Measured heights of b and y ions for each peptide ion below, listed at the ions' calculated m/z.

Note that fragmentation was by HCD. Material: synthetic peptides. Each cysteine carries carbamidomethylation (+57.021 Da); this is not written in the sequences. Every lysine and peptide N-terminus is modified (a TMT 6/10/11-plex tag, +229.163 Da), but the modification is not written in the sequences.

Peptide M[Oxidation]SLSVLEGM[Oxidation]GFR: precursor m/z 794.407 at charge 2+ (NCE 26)
175.119 : 440 y1
377.206 : 669 b1
379.209 : 160 y3
464.238 : 180 b2
577.322 : 360 b3
583.266 : 999 y5
664.354 : 170 b4
712.308 : 140 y6
825.392 : 270 y7
876.506 : 280 b6
924.461 : 120 y8
1005.549 : 759 b7
1011.493 : 380 y9
1124.577 : 290 y10
1209.606 : 100 b9
1211.609 : 480 y11
1266.627 : 60 b10
1413.696 : 100 b11

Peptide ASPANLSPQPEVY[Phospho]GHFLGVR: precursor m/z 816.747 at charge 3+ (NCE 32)
175.119 : 70 y1
274.187 : 20 y2
301.207 : 40 b1
331.209 : 100 y3
364.714 : 10 y6++
388.239 : 140 b2
393.224 : 10 y7++
444.293 : 80 y4
514.739 : 20 y8++
556.329 : 180 b4
564.273 : 90 y9++
591.361 : 90 y5
628.795 : 20 y10++
670.372 : 659 b5
677.321 : 999 y11++
728.420 : 50 y6
783.456 : 370 b6
785.442 : 130 y7
789.877 : 220 y13++
833.393 : 30 y14++
870.488 : 809 b7
929.440 : 10 b15++
1028.471 : 120 y8
1095.600 : 180 b9
1127.540 : 100 y9
1353.635 : 509 y11
1578.746 : 110 y13

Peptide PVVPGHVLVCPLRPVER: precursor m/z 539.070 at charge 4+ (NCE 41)
175.119 : 789 y1
408.750 : 210 b6++
426.291 : 909 b2
433.764 : 90 y7++
458.284 : 110 b7++
492.282 : 40 y12+++
500.283 : 280 y4
513.779 : 130 y8++
525.360 : 999 b3
563.313 : 310 y9++
619.856 : 859 y10++
644.376 : 40 b10++
656.384 : 40 y5
669.390 : 639 y11++
679.434 : 929 b5
737.919 : 70 y12++
766.430 : 150 y13++
814.956 : 140 y14++
1026.551 : 40 y8